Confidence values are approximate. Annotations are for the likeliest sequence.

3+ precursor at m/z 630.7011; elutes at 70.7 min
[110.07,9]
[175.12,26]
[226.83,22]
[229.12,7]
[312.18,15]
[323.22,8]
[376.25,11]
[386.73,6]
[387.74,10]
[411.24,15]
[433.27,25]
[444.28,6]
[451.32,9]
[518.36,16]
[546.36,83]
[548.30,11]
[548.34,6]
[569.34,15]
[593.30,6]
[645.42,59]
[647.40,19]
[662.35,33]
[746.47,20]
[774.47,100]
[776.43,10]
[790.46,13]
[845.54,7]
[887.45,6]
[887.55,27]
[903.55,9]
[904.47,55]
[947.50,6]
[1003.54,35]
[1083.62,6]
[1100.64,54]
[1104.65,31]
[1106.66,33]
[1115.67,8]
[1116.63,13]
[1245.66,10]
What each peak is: 175.12 y1+, 312.18 y2+, 411.24 y3+, 548.30 y4+, 662.35 y5+, 904.47 y7+, 1003.54 y8+, 1116.63 y9+, 1245.66 y10+, 376.25 b1+, 433.27 b2+, 546.36 b3+, 645.42 b4+, 774.47 b5+, 887.55 b6+, 1115.67 b8+, 887.45 y7-NH3+, 518.36 a3+, 746.47 a5+, 229.12 internal VE, 110.07 immonium H
Putative peptide: [+304.2071]-AGLVELVEINHVHR (near certain, 99%)
Modified residues: a TMTpro tag on the N-terminus
Chemical formula: C78[13C]7H141N23[15N]2O23
Monoisotopic mass: 1889.0808 Da
Error: +0.4 ppm
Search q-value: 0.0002
Precursor neutral mass: 1889.081 Da
Residues the ladder does not order: none

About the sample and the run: The proteins were cleaved with trypsin. The mass spectrometer was Orbitrap Fusion Lumos.